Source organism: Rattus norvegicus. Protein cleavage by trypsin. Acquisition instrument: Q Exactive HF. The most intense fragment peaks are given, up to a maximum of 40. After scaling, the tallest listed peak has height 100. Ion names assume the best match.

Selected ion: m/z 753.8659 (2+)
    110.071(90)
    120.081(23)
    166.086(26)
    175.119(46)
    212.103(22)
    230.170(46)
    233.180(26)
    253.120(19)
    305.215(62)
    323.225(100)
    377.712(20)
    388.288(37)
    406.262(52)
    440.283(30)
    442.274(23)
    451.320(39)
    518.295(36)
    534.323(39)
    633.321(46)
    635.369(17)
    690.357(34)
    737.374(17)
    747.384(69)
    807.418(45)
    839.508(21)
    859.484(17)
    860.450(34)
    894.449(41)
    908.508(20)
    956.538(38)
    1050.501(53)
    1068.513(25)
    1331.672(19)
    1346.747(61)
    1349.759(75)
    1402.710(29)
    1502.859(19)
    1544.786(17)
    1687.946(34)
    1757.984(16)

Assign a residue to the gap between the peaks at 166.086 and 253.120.
The match is serine (S): gap 87.034, residue mass 87.032.

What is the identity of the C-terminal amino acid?
Phenylalanine, written F.

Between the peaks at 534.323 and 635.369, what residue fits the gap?
Gap 101.046: threonine (T), residue mass 101.048.

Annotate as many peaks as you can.
y1: 166.086
y2: 253.120
b1: 406.262
b2: 534.323
b3: 635.369
b5: 807.418
b6: 894.449
b8: 1068.513
b8-H2O: 1050.501
imm. F: 120.081
intact tag: 305.215

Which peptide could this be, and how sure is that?
[+304.2071]-TQTGDSSSVSSF - 0.99

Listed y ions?
y1 and y2.

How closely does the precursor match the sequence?
Error +0.1 ppm vs. calculated m/z 753.8658.